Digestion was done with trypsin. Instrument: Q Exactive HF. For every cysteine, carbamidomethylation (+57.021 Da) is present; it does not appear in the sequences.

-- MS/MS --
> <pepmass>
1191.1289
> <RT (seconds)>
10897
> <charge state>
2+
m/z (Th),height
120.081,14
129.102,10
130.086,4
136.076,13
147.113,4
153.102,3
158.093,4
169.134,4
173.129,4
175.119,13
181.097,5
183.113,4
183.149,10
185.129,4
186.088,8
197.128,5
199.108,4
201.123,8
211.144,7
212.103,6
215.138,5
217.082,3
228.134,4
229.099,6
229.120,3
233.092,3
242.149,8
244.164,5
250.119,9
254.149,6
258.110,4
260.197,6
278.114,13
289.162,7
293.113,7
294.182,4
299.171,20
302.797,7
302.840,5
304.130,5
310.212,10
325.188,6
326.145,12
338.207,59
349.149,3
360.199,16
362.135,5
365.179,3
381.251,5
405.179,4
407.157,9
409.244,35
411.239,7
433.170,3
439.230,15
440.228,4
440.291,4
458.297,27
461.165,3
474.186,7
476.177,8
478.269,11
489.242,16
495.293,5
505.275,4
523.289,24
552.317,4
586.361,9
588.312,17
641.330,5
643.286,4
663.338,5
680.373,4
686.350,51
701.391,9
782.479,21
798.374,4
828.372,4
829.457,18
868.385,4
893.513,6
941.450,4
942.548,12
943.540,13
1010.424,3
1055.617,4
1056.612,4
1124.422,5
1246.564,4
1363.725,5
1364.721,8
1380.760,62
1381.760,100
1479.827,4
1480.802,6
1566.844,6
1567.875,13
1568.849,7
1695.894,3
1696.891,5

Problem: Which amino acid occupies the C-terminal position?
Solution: That is arginine (R).

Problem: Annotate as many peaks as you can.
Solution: y1 at 175.12, y2 at 289.16, y3 at 360.20, y4 at 489.24, y5 at 588.31, y6 at 701.39, y8 at 829.46, y9 at 942.55, y10 at 1055.62, y13 at 1380.76, y14 at 1479.83, y15 at 1566.84, y16 at 1695.89, b3 at 338.21, b4 at 409.24, b5 at 523.29, b6 at 686.35, y1-17 at 158.09, y13-17 at 1363.73, b5-18 at 505.28, b7-17 at 798.37, a2 at 197.13, a3 at 310.21, a4 at 381.25, a5 at 495.29, LA internal at 185.13, AN internal at 186.09, VE-28 internal at 201.12, PN internal at 212.10, ES internal at 217.08, NI internal at 228.13, VE internal at 229.12, IGA internal at 242.15, NY-28 internal at 250.12, NY internal at 278.11, YE internal at 293.11, LAN internal at 299.17, PNN internal at 326.15, ANY internal at 349.15, NYE internal at 407.16, PNNI internal at 439.23, PNNII internal at 552.32, imm Y at 136.08, y10 iso1 at 1056.61, y13-17 iso1 at 1364.72, y13 iso1 at 1381.76, y16 iso1 at 1696.89

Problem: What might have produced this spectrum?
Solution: [-17.0265]-QLLANYESVPNNIIGAIVEANR
Probability correct: 99%
Next best: none in contention

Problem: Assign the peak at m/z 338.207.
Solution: m/z 338.207 represents b3, namely the first 3 residues (QLL), charge 1+.

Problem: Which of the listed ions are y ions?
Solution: y1, y2, y3, y4, y5, y6, y8, y9, y10, y13, y14, y15 and y16.

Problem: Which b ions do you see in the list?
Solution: b3, b4, b5 and b6.

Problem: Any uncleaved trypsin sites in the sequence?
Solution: Zero.